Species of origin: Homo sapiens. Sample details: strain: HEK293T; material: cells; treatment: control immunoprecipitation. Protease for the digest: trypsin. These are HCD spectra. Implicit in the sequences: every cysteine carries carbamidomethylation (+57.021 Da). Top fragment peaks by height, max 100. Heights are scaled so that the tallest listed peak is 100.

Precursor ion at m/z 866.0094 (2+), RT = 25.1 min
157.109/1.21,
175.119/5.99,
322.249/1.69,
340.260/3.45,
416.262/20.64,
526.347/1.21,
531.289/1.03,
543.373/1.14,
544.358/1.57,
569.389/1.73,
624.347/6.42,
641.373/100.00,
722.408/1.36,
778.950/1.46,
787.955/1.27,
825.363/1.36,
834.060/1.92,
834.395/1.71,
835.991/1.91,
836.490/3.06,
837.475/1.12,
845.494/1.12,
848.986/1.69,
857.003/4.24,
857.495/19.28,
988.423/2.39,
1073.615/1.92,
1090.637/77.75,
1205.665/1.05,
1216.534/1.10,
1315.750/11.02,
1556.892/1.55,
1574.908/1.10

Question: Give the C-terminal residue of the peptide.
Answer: Arginine, i.e. R.

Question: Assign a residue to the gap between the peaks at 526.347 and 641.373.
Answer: The two peaks differ by 115.026; this matches aspartate (D), residue mass 115.027.

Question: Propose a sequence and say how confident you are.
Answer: RAGKLDPHLVLDQLR
Reliability: almost certain
Alternatives: -

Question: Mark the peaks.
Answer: {"157.11": "y1-H2O", "175.12": "y1", "416.26": "y3", "526.35": "b5", "531.29": "y4", "624.35": "b6-NH3", "641.37": "b6", "722.41": "b13^2", "778.95": "b14^2", "787.96": "y14^2", "857.00": "precursor-H2O^2", "857.50": "precursor-NH3^2", "1073.62": "y9-NH3", "1090.64": "y9", "1205.67": "y10", "1315.75": "b12", "1556.89": "b14", "1574.91": "y14"}

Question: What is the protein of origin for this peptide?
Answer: Myosin-10 (MYH10, P35580), residues 686 to 700.

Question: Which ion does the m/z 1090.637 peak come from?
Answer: The signal at m/z 1090.637 corresponds to y9, namely the last 9 residues (PHLVLDQLR), charge 1+.

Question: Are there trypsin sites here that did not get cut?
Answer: No cut occurred after R1 and K4, so the count is 2.

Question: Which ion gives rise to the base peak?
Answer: Peak m/z 641.373 -> b6: the first 6 residues (RAGKLD), charge 1+.